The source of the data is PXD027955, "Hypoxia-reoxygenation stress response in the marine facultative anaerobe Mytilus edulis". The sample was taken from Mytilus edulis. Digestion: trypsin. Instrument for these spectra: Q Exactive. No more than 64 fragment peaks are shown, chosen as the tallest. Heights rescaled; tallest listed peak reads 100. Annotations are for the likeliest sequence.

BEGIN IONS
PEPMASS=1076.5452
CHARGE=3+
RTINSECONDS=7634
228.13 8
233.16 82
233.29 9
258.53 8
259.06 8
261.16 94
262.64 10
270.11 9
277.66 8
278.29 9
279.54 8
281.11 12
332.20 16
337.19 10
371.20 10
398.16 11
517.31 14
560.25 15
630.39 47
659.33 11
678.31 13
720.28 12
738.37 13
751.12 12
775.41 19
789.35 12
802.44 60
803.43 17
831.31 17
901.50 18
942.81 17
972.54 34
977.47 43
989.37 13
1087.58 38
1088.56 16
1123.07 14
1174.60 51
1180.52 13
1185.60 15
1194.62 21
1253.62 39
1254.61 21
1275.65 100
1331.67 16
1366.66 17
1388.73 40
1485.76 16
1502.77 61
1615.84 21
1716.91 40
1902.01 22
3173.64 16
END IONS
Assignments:
517.31	y4
630.39	y5
802.44	y7
901.50	y8
972.54	y9
1087.58	y10
1174.60	y11
1275.65	y12
1388.73	y13
1502.77	y14
1615.84	y15
1716.91	y16
1902.01	y18
1194.62	y23++
261.16	b2
332.20	b3
371.20	y3-H2O
1485.76	y14-NH3
1185.60	y23-H2O++
1331.67	y25-H2O++
233.16	a2
228.13	internal-LN
Suggested sequence: IFASEEYGSTLQNATLNITSDAVGDLKQNK
Match probability: 0.99
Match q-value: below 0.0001; Protein match: NAD(P)H oxidase (H2O2-forming) (MEDL_7909, A0A8S3QDP3); Taxon: Mytilus edulis; Observed mass: 3226.614 Da; Order not shown by the fragments: I1-F2, S4-Y7, G8-Q12, N13-A14, G24-D25, K27-K30